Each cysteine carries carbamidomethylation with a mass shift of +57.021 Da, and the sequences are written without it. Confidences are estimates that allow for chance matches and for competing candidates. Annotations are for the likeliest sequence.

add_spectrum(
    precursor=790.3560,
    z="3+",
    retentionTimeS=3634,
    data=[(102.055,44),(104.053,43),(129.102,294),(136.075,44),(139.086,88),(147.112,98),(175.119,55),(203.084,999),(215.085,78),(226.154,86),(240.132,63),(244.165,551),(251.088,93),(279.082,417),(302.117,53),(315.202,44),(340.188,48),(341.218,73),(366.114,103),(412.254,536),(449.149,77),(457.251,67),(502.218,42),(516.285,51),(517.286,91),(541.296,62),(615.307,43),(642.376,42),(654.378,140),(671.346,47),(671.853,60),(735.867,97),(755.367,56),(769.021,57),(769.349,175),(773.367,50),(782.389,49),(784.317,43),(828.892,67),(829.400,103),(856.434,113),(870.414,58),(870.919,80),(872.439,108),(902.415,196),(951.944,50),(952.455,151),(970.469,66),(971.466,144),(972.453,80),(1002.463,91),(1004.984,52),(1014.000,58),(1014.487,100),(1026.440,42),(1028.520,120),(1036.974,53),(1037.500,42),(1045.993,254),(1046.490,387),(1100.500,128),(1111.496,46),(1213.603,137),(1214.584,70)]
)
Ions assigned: y1 (147.112) | y2 (244.165) | y3 (315.202) | y4 (412.254) | y5 (541.296) | y6 (654.378) | y8 (856.434) | y9 (971.466) | y10 (1100.500) | y11 (1213.603) | y12^2 (671.346) | y13^2 (735.867) | y15^2 (828.892) | y16^2 (902.415) | y17^2 (951.944) | y18^2 (1002.463) | y19^2 (1045.993) | b2 (279.082) | b3 (366.114) | y1-18 (129.102) | y2-18 (226.154) | y16-64^2 (870.414) | y18-64^2 (970.469) | y19-18^2 (1036.974) | b2-64 (215.085) | b3-64 (302.117) | b4-18 (449.149) | a2 (251.088) | parent-64^3 (769.021) | internal IEP (340.188) | E immonium (102.055) | M immonium (104.053) | y12^2 isotope (671.853) | y15^2 isotope (829.400) | y16-64^2 isotope (870.919) | y19^2 isotope (1046.490)
Putative IDs:
* MM[+15.9949]STVM[+15.9949]ADEKLEDSDIEPAPK, 55%
* M[+15.9949]MSTVM[+15.9949]ADEKLEDSDIEPAPK, 40%

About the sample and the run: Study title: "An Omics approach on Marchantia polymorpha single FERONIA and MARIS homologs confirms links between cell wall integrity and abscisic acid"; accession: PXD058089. The sample was taken from Marchantia polymorpha. The sample: run type: fraction series; material: thallus with rhizoids; pooled conditions: Tak-1, Tak-2, Mpfer-1, Mpmri-1; extract: strong cation exchange fractionation; fraction: SCX fraction 5. Digestion: trypsin. Instrument used: Q Exactive Plus. Fragmentation used: HCD.